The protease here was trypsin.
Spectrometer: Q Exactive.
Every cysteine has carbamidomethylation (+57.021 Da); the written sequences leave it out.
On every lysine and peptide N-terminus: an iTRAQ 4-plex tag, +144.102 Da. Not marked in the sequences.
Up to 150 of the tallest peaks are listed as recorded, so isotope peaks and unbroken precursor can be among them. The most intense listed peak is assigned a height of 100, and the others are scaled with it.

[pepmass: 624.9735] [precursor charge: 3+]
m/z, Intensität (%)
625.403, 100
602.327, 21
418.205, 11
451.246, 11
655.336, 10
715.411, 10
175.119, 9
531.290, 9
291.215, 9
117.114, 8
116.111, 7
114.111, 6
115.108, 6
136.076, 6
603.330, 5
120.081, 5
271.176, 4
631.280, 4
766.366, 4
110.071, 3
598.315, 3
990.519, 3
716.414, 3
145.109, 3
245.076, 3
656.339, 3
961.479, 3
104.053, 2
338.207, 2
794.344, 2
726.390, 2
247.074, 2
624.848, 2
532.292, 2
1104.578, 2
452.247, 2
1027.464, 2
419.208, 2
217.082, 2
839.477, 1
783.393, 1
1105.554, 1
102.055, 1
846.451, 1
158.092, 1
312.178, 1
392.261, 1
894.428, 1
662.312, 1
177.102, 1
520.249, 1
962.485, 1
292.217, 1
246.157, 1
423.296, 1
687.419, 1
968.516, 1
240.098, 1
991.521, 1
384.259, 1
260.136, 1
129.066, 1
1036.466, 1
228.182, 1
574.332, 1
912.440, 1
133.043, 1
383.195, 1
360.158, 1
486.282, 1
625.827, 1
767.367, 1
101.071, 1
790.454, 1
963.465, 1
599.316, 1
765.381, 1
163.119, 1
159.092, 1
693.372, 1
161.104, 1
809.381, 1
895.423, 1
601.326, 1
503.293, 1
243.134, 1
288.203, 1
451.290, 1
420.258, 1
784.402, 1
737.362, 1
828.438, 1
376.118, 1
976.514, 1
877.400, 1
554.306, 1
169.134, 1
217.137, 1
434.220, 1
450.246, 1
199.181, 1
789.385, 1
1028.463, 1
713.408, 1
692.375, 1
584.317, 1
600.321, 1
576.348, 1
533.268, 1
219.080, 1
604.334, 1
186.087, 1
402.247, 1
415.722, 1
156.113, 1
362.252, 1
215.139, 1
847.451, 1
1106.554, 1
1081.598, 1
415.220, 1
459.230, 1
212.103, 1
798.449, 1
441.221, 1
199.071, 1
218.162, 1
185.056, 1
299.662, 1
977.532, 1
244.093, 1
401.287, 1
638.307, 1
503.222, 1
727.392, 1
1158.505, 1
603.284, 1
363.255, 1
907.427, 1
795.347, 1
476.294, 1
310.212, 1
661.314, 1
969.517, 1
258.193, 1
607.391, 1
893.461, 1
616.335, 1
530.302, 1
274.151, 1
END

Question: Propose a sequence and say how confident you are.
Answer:
1. TGDIALMDEQGFCK (prob. 99%)

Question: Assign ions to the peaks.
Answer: 291.215 is y1 +K, 451.246 is y2 +C, 598.315 is y3 +F, 299.662 is y3²⁺, 655.336 is y4 +G, 783.393 is y5 +Q, 912.440 is y6 +E, 1027.464 is y7 +D, 1158.505 is y8 +M, 246.157 is b1 +T, 418.205 is b3 +GD, 531.290 is b4 +I, 602.327 is b5 +A, 715.411 is b6 +L, 846.451 is b7 +M, 961.479 is b8 +D, 434.220 is y2-NH3, 638.307 is y4-NH3, 766.366 is y5-NH3, 894.428 is y6-H2O, 584.317 is b5-H2O, 828.438 is b7-H2O, 218.162 is a1, 503.293 is a4, 574.332 is a5, 687.419 is a6, 158.092 is int(QG-CO), 186.087 is int(QG), 217.082 is int(DE-CO), 219.080 is int(MD-CO), 245.076 is int(DE), 247.074 is int(MD), 360.158 is int(LMD), 376.118 is int(MDE), 101.071 is immonium Q, 102.055 is immonium E, 104.053 is immonium M, 120.081 is immonium F, 133.043 is immonium C(cam), 145.109 is tag ion, 114.111 is reporter ion, 115.108 is reporter ion, 116.111 is reporter ion, 117.114 is reporter ion, 292.217 is y1 M+1, 419.208 is b3 M+1, 452.247 is y2 M+1, 532.292 is b4 M+1, 599.316 is y3 M+1, 600.321 is y3 M+2, 603.330 is b5 M+1, 604.334 is b5 M+2, 656.339 is y4 M+1, 716.414 is b6 M+1, 767.367 is y5-NH3 M+1, 784.402 is y5 M+1, 847.451 is b7 M+1, 962.485 is b8 M+1, 1028.463 is y7 M+1

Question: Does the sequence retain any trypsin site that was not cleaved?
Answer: No site was missed.

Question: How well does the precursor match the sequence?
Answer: The computed m/z is 624.9740; the error is therefore -0.8 ppm.

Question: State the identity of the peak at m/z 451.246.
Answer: m/z 451.246: y2, the last 2 residues (CK), charge 1+.

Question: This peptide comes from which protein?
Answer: Medium-chain acyl-CoA ligase ACSF2, mitochondrial (Acsf2, Q8VCW8), residues 491 to 504.